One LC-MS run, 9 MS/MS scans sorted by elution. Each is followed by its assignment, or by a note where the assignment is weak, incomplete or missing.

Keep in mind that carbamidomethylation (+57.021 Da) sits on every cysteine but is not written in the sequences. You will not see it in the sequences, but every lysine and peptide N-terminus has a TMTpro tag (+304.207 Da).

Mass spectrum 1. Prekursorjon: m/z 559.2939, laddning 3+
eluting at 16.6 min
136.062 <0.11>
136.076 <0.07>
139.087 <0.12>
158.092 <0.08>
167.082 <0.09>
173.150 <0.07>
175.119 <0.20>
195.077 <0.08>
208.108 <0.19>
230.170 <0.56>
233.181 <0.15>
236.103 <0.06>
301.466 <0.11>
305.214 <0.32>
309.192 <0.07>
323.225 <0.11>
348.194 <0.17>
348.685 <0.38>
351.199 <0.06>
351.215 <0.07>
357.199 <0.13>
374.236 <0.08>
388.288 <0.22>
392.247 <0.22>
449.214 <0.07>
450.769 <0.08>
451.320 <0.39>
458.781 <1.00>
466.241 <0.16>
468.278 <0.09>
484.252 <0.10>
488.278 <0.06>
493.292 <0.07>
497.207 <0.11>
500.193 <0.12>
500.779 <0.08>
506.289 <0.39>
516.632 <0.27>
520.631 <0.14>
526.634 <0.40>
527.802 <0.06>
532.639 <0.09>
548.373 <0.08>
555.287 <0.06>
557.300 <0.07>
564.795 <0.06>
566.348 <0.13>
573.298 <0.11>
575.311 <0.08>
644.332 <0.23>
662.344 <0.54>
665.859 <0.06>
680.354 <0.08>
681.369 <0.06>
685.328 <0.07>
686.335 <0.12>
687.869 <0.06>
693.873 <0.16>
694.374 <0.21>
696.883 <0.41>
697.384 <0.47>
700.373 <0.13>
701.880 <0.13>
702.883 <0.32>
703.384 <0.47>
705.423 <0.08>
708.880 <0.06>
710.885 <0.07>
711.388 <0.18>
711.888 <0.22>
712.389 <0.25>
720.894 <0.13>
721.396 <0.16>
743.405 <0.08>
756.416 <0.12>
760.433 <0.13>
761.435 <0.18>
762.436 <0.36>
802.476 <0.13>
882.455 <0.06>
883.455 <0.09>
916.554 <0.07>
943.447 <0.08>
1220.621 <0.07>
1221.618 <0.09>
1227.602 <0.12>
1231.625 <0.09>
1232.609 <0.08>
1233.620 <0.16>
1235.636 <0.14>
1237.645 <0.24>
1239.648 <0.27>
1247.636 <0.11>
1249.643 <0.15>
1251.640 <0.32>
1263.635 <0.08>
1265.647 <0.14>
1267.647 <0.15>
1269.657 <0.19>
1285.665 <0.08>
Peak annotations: y1 at 451.320, y2 at 566.348, y5 at 916.554, y5^2 at 458.781, b1 at 392.247, b2 at 506.289, y3-NH3 at 705.423, y4-NH3 at 802.476, y6-H3PO4^2 at 493.292, b2-H2O at 488.278, b3-H2O at 575.311, b4-H3PO4 at 662.344, precursor-H3PO4^3 at 526.634, internal PPR at 351.215, internal PPRD at 466.241, cleaved tag at 305.214
Candidate peptides:
1. SNSS(ph)PPRDK (strong, 95%)
Precursor mass error: +0.7 ppm | Intensity explained: 25% | From protein: E3 ubiquitin-protein ligase RBBP6 (Rbbp6, P97868) | Protein positions: 1532-1540

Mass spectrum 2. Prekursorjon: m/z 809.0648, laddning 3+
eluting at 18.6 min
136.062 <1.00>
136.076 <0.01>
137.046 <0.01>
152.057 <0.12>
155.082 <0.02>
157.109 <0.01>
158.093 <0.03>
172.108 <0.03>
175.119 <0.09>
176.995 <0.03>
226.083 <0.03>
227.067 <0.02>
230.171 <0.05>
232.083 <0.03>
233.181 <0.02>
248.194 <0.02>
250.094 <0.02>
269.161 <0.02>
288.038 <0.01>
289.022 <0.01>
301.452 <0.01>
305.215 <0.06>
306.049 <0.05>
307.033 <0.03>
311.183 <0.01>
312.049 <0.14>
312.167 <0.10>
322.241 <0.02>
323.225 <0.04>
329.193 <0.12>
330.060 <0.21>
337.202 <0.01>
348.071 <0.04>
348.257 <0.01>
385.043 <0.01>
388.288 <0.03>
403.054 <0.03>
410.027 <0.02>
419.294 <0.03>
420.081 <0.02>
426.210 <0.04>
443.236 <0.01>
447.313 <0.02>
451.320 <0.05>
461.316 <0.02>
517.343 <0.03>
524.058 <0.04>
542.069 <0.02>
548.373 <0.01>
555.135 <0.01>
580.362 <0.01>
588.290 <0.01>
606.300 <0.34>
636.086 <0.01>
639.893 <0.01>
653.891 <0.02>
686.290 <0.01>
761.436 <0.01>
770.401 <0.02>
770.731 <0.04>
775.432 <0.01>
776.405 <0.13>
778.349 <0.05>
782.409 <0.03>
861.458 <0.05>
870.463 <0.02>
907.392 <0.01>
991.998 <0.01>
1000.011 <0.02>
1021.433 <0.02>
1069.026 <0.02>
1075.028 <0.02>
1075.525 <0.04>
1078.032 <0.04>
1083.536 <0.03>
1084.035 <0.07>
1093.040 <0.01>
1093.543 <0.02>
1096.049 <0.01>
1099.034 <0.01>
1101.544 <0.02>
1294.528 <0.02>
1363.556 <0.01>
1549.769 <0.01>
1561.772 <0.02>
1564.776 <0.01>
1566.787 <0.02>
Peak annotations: y1 at 175.119, y3 at 329.193, y4 at 443.236, y5 at 606.300, y7 at 778.349, y8 at 907.392, y9 at 1021.433, y12 at 1294.528, b1 at 461.316, b2^2 at 447.313, y1-H2O at 157.109, y1-NH3 at 158.093, y3-H2O at 311.183, y3-NH3 at 312.167, y4-NH3 at 426.210, y13-H3PO4 at 1363.556, b4-H3PO4^2 at 517.343, b7-H3PO4^2 at 653.891, b9-H3PO4^2 at 775.432, b11-H3PO4^2 at 861.458, b13-H3PO4^2 at 1000.011, precursor-H3PO4^3 at 776.405, Imm-Y at 136.076, cleaved tag at 305.215
Candidate peptides:
1. RKAS(ph)GSENEGDYNPGR (very strong, 98%)
Precursor mass error: +1.9 ppm | Intensity explained: 31% | From protein: DNA topoisomerase 2-beta (Top2b, Q64511) | Protein positions: 1534-1549

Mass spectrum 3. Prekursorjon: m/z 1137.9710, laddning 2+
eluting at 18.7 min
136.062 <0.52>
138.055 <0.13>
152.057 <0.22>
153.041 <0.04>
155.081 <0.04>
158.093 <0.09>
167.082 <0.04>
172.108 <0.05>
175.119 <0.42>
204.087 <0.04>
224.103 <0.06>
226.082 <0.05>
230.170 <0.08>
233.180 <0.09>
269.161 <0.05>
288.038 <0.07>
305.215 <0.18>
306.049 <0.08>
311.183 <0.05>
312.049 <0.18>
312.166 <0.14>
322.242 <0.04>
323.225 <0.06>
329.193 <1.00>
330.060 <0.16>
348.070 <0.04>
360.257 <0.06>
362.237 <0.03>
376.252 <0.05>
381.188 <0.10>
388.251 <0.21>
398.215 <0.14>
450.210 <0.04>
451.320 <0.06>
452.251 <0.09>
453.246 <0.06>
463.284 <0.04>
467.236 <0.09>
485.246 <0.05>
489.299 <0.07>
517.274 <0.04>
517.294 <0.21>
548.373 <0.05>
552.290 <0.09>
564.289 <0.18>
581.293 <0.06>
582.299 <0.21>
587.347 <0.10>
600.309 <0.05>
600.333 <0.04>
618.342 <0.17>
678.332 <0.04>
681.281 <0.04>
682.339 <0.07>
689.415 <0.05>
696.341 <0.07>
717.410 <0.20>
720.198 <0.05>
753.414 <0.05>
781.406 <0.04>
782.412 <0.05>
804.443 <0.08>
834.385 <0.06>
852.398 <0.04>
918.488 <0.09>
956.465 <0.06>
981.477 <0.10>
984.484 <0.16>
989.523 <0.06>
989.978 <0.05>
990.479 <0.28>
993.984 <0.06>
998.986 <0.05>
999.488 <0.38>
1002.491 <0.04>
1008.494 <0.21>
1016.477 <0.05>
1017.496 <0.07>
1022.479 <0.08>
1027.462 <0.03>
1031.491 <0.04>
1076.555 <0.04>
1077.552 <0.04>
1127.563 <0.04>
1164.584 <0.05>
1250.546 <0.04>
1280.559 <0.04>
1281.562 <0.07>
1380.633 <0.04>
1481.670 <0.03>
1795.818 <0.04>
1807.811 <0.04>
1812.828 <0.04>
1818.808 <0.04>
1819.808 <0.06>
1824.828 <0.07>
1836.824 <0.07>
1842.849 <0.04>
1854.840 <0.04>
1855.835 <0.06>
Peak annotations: y1 at 175.119, y3 at 329.193, b1 at 452.251, b2 at 581.293, b3 at 682.339, b4 at 781.406, y1-NH3 at 158.093, y3-H2O at 311.183, y3-NH3 at 312.166, y4-H3PO4 at 398.215, y5-H3PO4 at 485.246, y6-H3PO4 at 582.299, y7-H3PO4 at 696.341, b2-CH4SO at 517.294, b3-CH4SO at 618.342, b4-CH4SO at 717.410, a4 at 753.414, cleaved tag at 305.215
Candidate peptides:
1. M(ox)ETVS(ph)NASSSSNPSS(ph)PGR (weak, 55%)
2. M(ox)ETVSNAS(ph)SSSNPSS(ph)PGR (very weak, 15%)
3. M(ox)ETVSNASS(ph)SSNPSS(ph)PGR (very weak, 10%)
4. M(ox)ETVSNASSSS(ph)NPSS(ph)PGR (very weak, 10%)
From protein: Sister chromatid cohesion protein PDS5 homolog B (Pds5b, Q4VA53) | Protein positions: 1152-1169

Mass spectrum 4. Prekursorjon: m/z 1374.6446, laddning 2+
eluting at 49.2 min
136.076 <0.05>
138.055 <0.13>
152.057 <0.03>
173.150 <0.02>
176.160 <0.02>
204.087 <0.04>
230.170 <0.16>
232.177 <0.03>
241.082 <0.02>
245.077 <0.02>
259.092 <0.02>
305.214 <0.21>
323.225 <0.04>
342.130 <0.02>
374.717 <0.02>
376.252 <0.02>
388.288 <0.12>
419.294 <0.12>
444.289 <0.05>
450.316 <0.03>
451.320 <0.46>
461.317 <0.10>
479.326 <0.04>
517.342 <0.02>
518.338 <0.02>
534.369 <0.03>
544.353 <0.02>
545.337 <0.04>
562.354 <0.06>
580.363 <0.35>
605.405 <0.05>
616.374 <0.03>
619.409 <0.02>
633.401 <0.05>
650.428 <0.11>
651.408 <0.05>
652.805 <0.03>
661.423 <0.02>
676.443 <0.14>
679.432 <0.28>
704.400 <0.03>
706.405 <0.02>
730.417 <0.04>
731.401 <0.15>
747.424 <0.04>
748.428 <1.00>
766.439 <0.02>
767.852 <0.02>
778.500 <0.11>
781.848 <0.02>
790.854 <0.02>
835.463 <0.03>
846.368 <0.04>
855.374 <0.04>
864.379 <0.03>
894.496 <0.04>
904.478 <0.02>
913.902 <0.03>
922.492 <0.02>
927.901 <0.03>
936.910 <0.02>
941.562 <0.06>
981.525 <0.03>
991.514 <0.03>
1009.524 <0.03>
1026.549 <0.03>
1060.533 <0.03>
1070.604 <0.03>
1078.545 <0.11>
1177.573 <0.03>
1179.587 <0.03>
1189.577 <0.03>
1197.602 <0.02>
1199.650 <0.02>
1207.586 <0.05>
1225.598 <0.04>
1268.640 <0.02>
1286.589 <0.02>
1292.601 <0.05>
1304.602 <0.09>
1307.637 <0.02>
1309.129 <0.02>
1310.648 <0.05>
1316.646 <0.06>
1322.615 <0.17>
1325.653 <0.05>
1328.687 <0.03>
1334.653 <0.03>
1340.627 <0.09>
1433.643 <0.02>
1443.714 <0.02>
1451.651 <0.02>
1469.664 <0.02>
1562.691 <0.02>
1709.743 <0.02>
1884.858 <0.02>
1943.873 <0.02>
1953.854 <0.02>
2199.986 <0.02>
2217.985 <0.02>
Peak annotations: y1 at 451.320, y2 at 580.363, y3 at 679.432, y4 at 778.500, y5 at 941.562, y6 at 1070.604, y7 at 1199.650, y8 at 1328.687, y9 at 1443.714, y12^2 at 913.902, b1 at 461.317, b3 at 633.401, b4 at 748.428, b5 at 835.463, b6 at 922.492, b7 at 1009.524, y2-H2O at 562.354, y3-H2O at 661.423, b2-H2O at 544.353, b2-NH3 at 545.337, b3-NH3 at 616.374, b4-H2O at 730.417, b4-NH3 at 731.401, b6-H2O at 904.478, b7-H2O at 991.514, b8-H3PO4 at 1078.545, b9-H3PO4 at 1207.586, b10-H3PO4 at 1322.615, b11-H3PO4 at 1451.651, b12-H3PO4^2 at 790.854, b13-H3PO4 at 1709.743, b13-H3PO4^2 at 855.374, b14-H3PO4^2 at 936.910, b17-H3PO4 at 2199.986, a2 at 534.369, a3 at 605.405, a6 at 894.496, a7 at 981.525, precursor-H3PO4^2 at 1325.653, internal EE-H2O at 241.082, internal ED at 245.077, internal EE at 259.092, Imm-Y at 136.076, cleaved tag at 305.214
Candidate peptides:
1. RTADSSSS(ph)EDEEEYVVEK (strong, 90%)
2. RTADSSS(ph)SEDEEEYVVEK (very weak, 5%)
Precursor mass error: +2.7 ppm | Intensity explained: 64% | From protein: Chromobox protein homolog 5 (Cbx5, Q61686) | Protein positions: 7-24

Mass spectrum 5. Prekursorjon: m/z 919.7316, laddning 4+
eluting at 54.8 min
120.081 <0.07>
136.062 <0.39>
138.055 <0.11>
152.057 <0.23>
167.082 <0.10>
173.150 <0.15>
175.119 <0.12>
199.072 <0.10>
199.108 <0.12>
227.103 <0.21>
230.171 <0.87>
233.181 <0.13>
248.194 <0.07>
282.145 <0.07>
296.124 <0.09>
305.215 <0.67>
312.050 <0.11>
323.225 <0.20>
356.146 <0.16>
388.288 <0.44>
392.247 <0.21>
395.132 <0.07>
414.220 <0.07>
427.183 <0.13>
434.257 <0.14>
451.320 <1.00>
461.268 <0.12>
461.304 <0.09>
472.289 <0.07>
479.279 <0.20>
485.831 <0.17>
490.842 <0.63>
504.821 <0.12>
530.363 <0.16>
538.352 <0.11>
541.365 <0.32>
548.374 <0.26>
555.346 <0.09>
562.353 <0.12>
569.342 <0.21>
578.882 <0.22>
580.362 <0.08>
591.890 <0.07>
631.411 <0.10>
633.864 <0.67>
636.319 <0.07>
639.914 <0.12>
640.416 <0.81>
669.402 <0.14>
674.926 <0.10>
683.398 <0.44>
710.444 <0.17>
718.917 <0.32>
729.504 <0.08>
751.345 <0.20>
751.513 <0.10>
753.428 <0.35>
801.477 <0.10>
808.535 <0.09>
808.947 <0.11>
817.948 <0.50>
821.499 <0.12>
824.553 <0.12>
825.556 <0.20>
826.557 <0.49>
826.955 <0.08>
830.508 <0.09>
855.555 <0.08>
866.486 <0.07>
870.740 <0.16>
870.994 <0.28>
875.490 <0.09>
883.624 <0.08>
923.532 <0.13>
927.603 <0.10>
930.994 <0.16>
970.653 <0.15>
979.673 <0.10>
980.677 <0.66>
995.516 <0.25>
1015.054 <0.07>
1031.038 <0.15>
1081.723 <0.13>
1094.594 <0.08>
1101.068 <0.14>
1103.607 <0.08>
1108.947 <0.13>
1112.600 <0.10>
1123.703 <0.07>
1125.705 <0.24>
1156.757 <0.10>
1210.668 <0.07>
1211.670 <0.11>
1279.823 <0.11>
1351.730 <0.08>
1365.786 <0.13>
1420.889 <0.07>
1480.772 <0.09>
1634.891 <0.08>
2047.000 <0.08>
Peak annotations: y1 at 451.320, y2 at 883.624, y3 at 980.677, y3^2 at 490.842, y4 at 1081.723, y4^2 at 541.365, y5^2 at 591.890, y6 at 1279.823, y6^2 at 640.416, b1 at 392.247, b2 at 479.279, b4^2 at 504.821, b5^2 at 569.342, b6^2 at 633.864, b7 at 1365.786, b7^2 at 683.398, b8^2 at 718.917, y6-H2O^2 at 631.411, y7-H3PO4^2 at 674.926, y8-H3PO4^2 at 710.444, y12-H3PO4^2 at 923.532, b2-H2O at 461.268, b9-H3PO4^2 at 753.428, b10-H3PO4 at 1634.891, b10-H3PO4^2 at 817.948, b12-H3PO4^2 at 930.994, b13-H3PO4^2 at 995.516, b14-H3PO4^2 at 1031.038, internal PT at 199.108, internal EP at 227.103, internal EPE at 356.146, internal PEEA at 427.183, internal PK at 530.363, internal KE at 562.353, cleaved tag at 305.215
Candidate peptides:
1. SSPKEEVAS(ph)EPEEAAS(ph)PTTPKK (very strong, 99%)
Precursor mass error: +3.6 ppm | Intensity explained: 51% | From protein: Nucleolar protein 56 (Nop56, Q9D6Z1) | Protein positions: 528-549

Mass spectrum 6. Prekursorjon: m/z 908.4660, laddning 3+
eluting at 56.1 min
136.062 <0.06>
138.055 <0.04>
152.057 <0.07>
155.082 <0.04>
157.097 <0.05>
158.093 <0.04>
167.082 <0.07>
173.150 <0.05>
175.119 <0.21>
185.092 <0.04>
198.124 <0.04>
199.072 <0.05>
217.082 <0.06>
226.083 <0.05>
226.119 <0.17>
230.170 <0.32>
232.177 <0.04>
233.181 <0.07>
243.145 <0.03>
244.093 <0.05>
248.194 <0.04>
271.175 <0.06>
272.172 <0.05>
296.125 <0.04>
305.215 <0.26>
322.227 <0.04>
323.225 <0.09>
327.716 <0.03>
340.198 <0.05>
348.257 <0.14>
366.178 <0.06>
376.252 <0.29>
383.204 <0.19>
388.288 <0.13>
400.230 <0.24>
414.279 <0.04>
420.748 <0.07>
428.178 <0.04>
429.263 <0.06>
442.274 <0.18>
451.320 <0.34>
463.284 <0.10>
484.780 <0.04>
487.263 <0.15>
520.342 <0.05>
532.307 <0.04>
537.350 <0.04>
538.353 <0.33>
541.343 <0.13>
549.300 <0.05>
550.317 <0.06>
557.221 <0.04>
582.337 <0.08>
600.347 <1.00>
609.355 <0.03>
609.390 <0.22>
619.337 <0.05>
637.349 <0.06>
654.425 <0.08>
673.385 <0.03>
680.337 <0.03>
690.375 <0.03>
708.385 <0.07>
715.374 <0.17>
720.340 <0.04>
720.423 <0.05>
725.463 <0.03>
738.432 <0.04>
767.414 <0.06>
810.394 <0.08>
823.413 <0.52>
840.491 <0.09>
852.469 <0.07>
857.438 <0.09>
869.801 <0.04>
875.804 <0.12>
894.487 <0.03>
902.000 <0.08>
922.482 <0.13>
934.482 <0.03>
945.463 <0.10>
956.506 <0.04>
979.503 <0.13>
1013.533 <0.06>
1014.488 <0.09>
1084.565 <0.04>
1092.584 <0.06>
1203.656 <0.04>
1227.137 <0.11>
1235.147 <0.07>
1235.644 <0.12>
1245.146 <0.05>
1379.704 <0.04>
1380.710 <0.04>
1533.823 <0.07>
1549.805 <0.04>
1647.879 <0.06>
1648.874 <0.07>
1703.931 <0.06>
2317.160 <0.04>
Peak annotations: y1 at 175.119, y3 at 400.230, y4 at 487.263, y5 at 600.347, y6 at 715.374, y8 at 945.463, b1 at 376.252, b2 at 463.284, b3 at 550.317, b4 at 637.349, b5 at 708.385, b6 at 823.413, b7 at 922.482, b8 at 979.503, b9 at 1092.584, y1-NH3 at 158.093, y3-NH3 at 383.204, y5-H2O at 582.337, y9-H3PO4 at 1014.488, y11-H3PO4 at 1533.823, y11-H3PO4^2 at 767.414, y13-H3PO4 at 1703.931, y13-H3PO4^2 at 852.469, y14-H3PO4^2 at 902.000, b3-H2O at 532.307, b4-H2O at 619.337, b5-H2O at 690.375, b15-H3PO4^2 at 1013.533, a1 at 348.257, a4 at 609.355, a7 at 894.487, precursor-H3PO4^3 at 875.804, internal VG at 157.097, internal SP-H2O at 167.082, internal SP at 185.092, internal PQ-CO at 198.124, internal PQ at 226.119, internal SK at 520.342, cleaved tag at 305.215
Candidate peptides:
1. ASSSADVGISKS(ph)TEDLSPQR (strong, 85%)
2. ASSSADVGIS(ph)KSTEDLSPQR (very weak, 10%)
Precursor mass error: +3.3 ppm | Intensity explained: 54% | From protein: Erbin (Erbin, Q80TH2) | Protein positions: 838-857

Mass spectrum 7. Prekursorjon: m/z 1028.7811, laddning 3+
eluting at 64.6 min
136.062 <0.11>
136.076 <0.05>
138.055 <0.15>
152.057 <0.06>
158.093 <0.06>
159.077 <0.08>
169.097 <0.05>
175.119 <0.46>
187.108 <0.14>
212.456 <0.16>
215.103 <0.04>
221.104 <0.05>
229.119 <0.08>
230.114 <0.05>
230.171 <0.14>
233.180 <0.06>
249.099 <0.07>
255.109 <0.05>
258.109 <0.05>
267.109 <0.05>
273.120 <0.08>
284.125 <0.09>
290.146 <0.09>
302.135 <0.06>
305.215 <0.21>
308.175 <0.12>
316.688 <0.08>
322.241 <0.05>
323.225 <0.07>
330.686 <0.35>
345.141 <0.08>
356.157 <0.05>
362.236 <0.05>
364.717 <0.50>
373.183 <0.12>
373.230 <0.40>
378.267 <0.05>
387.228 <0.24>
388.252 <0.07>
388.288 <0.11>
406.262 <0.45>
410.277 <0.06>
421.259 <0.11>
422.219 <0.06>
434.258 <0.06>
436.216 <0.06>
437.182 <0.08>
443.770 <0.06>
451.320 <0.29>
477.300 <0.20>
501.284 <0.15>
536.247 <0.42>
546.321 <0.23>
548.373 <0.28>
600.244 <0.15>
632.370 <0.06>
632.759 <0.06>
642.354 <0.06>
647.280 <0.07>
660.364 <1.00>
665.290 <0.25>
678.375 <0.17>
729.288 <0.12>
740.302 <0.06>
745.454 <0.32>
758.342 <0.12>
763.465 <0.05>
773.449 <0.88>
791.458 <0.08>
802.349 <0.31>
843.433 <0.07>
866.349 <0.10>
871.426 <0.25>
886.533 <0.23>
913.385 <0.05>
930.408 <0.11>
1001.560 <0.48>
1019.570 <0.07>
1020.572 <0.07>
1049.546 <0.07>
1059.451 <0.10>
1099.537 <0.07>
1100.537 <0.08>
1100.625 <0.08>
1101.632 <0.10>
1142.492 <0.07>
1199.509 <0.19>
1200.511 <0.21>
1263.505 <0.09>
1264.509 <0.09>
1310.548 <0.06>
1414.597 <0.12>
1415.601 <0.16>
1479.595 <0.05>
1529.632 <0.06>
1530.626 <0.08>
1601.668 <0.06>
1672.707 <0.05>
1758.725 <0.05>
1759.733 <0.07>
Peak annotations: y1 at 175.119, y2 at 290.146, y3 at 437.182, y4 at 600.244, y5 at 729.288, y6 at 866.349, b1 at 406.262, b2 at 477.300, b4 at 758.342, b5 at 871.426, b7 at 1099.537, y1-NH3 at 158.093, y2-NH3 at 273.120, y3-CH4SO at 373.183, y4-CH4SO at 536.247, y5-CH4SO at 665.290, y6-CH4SO at 802.349, y7-CH4SO at 930.408, y8-CH4SO at 1059.451, y10-CH4SO at 1263.505, b3-H3PO4 at 546.321, b4-H3PO4 at 660.364, b5-H3PO4 at 773.449, b6-H3PO4 at 886.533, b7-H3PO4 at 1001.560, b8-H3PO4 at 1100.625, a1 at 378.267, a5 at 843.433, internal SAA at 230.114, internal AAD at 258.109, internal DVS-H2O at 284.125, internal DVS at 302.135, internal SAAD at 345.141, Imm-Y at 136.076, cleaved tag at 305.215, b7+i at 1100.537, b8-H3PO4+i at 1101.632, y10-CH4SO+i at 1264.509
Candidate peptides:
1. TAS(ph)NIIDVSAADSQGM(ox)EQHEYM(ox)DR (very strong, 99%)
Precursor mass error: +1.3 ppm | Intensity explained: 52% | From protein: Ragulator complex protein LAMTOR1 (Lamtor1, Q9CQ22) | Protein positions: 61-84

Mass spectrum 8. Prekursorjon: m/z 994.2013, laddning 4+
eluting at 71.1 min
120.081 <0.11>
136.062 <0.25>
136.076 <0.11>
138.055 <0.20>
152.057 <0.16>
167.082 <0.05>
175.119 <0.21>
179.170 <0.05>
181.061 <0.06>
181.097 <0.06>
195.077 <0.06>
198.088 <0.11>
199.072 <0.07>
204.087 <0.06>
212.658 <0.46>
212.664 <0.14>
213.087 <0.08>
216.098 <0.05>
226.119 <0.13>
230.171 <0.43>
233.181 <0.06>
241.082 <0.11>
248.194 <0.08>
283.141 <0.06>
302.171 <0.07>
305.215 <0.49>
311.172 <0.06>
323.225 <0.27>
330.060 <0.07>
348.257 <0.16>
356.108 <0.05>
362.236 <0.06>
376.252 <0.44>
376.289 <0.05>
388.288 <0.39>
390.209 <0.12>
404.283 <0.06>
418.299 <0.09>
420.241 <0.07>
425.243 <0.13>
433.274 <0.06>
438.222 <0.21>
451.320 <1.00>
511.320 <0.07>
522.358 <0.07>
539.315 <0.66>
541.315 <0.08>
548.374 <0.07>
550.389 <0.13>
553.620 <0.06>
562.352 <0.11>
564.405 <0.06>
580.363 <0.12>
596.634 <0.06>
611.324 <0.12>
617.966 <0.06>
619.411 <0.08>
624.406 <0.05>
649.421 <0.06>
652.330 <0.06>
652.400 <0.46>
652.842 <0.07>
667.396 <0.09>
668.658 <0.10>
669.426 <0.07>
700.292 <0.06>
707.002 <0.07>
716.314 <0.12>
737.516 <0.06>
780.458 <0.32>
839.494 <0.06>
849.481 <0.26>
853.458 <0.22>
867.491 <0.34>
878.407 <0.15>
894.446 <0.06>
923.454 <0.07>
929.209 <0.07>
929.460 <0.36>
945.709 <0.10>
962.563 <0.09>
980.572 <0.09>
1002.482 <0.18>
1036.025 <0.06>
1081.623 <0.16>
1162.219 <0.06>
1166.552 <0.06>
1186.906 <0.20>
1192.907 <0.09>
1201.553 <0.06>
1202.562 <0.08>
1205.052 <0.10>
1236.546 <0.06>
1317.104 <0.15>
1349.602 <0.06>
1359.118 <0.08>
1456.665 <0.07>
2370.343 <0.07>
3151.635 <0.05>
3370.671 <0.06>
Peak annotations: y1 at 451.320, y2 at 580.363, y3 at 667.396, y5 at 853.458, y8^2 at 611.324, b1 at 376.252, b2 at 539.315, b3 at 652.400, b4 at 780.458, b5 at 867.491, b6 at 980.572, b7 at 1081.623, y2-H2O at 562.352, y4-NH3^2 at 390.209, b5-H2O at 849.481, b6-H2O at 962.563, a1 at 348.257, a2 at 511.320, a3 at 624.406, a5 at 839.494, internal PQG at 283.141, internal SIT at 302.171, Imm-Y at 136.076, cleaved tag at 305.215
Candidate peptides:
1. AYLQSITPQGYS(ph)DS(ph)EERESM(ox)PRDGESEK (very weak, 25%)
2. AYLQSITPQGY(ph)S(ph)DSEERESM(ox)PRDGESEK (very weak, 15%)
3. AYLQSITPQGYS(ph)DSEERES(ph)M(ox)PRDGESEK (very weak, 15%)
4. AYLQSITPQGY(ph)SDS(ph)EERESM(ox)PRDGESEK (very weak, 15%)
5. something unlisted (very weak, 30%)

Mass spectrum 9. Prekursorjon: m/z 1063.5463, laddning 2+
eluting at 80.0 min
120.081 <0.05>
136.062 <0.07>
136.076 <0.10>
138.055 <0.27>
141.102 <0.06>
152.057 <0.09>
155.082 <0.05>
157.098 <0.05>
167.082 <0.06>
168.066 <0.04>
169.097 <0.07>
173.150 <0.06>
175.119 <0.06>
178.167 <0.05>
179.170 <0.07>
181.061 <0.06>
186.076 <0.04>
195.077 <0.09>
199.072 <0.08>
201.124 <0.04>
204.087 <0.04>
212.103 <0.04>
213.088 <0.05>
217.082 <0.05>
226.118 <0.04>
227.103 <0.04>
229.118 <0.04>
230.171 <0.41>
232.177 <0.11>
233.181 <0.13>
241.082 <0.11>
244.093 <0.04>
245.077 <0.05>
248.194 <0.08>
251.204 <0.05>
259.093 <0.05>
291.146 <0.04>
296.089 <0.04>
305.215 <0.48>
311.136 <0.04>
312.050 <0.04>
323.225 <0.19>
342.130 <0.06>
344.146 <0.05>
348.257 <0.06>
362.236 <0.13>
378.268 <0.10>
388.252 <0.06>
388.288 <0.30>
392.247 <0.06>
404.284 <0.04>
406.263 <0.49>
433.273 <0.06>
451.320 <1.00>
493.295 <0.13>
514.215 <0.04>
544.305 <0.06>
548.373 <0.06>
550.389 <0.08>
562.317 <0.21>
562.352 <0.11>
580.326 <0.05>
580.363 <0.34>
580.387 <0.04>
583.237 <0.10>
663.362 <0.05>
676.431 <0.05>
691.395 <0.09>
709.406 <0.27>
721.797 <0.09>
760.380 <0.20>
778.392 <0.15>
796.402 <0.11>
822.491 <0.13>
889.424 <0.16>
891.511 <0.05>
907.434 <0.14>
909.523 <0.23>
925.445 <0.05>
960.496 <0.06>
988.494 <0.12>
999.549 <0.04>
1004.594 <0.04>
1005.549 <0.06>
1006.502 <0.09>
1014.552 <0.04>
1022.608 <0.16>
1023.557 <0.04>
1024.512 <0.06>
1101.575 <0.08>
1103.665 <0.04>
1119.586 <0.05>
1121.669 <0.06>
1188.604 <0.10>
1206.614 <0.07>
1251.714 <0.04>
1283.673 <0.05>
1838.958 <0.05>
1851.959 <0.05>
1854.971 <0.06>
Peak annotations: y1 at 451.320, y2 at 580.363, y3 at 709.406, y4 at 822.491, y5 at 909.523, y6 at 1022.608, y7 at 1121.669, b1 at 406.263, b2 at 493.295, b3 at 580.326, y2-H2O at 562.352, y3-H2O at 691.395, y5-H2O at 891.511, y6-H2O at 1004.594, y7-H2O at 1103.665, b3-H2O at 562.317, b4-H3PO4 at 663.362, b5-H3PO4 at 778.392, b6-H3PO4 at 907.434, b7-H3PO4 at 1006.502, b8-H3PO4 at 1119.586, b9-H3PO4 at 1206.614, a1 at 378.268, precursor-H3PO4^2 at 1014.552, internal DEV at 344.146, cleaved tag at 305.215
Candidate peptides:
1. TSST(ph)DEVLSLEEK (strong, 90%)
2. TSS(ph)TDEVLSLEEK (very weak, 10%)
Precursor mass error: +4.3 ppm | Intensity explained: 45% | From protein: Isoform E47 of Transcription factor E2-alpha (Tcf3, P15806-2) | Protein positions: 525-537

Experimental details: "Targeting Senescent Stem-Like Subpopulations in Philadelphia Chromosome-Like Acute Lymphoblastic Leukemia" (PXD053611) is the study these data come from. The sample was prepared from Mus musculus. Recorded for this sample: run type: fraction series; material: leukemia cells from xenograft; health: CRLF2-rearranged Ph-like B-cell acute lymphoblastic leukemia; treatment: ruxolitinib in vivo; extract: TiO2 phosphopeptide enrichment; mixed channels: ruxolitinib 0, 3, 7, 28, 56 days in two xenograft models; fraction: 8. Peptides were produced with trypsin as the protease. Note that the data were acquired on Q Exactive HF with HCD fragmentation.